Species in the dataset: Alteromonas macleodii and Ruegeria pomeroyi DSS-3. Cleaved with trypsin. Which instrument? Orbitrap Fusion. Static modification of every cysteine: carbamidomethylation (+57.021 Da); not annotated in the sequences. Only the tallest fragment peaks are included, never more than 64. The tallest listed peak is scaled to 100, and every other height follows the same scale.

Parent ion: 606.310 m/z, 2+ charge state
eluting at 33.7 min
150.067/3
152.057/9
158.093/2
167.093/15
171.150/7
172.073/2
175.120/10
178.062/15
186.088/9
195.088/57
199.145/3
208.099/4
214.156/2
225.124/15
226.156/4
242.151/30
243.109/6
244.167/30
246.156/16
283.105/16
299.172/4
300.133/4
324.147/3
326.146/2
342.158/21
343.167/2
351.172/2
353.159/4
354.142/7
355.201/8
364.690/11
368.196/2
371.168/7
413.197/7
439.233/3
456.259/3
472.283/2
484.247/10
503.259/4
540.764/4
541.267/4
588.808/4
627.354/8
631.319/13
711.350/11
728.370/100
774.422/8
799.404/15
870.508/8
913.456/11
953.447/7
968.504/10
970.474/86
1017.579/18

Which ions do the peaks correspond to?
175.120 [y1] | 246.156 [y2] | 503.259 [y4] | 631.319 [y6] | 728.370 [y7] | 364.690 [y7(2+)] | 799.404 [y8] | 913.456 [y9] | 970.474 [y10] | 242.151 [b2] | 299.172 [b3] | 484.247 [b5] | 158.093 [y1-NH3] | 711.350 [y7-NH3] | 953.447 [y10-NH3] | 540.764 [y11-H2O(2+)] | 225.124 [b2-NH3] | 214.156 [a2] | 456.259 [a5] | 172.073 [GN internal] | 186.088 [QG internal] | 243.109 [GNA internal] | 300.133 [QGN internal] | 371.168 [QGNA internal] | 541.267 [y11-H2O(2+) iso1]

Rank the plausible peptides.
#1 IQGNAPGAQEAR [almost certain]
Likely co-fragmented peptide: GHFAAQKVEPK [z=2] - 195.088 [b2] | 244.167 [y2] | 342.158 [b3] | 413.197 [b4] | 870.508 [y8] | 968.504 [b9] | 1017.579 [y9]